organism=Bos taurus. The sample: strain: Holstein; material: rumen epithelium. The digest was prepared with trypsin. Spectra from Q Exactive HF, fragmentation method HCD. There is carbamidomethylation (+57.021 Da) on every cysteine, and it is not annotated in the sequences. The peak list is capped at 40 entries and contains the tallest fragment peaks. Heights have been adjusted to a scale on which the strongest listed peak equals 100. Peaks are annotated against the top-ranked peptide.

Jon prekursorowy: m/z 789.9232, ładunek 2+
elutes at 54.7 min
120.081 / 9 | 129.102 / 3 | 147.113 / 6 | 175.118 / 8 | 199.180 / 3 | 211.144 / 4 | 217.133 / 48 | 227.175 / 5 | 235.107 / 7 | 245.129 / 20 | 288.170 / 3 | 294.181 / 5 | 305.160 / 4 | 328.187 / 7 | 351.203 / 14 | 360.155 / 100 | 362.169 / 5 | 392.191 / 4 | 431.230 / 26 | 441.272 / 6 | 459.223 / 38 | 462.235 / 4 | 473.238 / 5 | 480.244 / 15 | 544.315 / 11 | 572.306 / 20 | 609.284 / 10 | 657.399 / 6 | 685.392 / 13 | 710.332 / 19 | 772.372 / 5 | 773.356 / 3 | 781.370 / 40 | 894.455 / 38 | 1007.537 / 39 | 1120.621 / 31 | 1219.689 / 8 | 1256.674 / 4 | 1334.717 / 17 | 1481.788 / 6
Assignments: Imm-F (120.081), y1-H2O (129.102), y1 (147.113), a2 (217.133), b2 (245.129), internal EVV (328.187), y3 (392.191), internal LEVV (441.272), b4 (473.238), a5 (544.315), b5 (572.306), a6 (657.399), b6 (685.392), y6 (710.332), y8 (894.455), y9 (1007.537), y12 (1334.717)
Interpretation: MLEVVLAIGNFMNK (0.95); MLEVVLIAGNFMNK (0.05)
The peaks leave doubt about the order of one residue pair.
Modified residues: none | Elemental formula: C71H119N17O19S2 | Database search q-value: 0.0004 | Organism: Bos taurus | Order taken from the database: M1-L2, E3-V4, A7-I8, G9-F11, M12-N13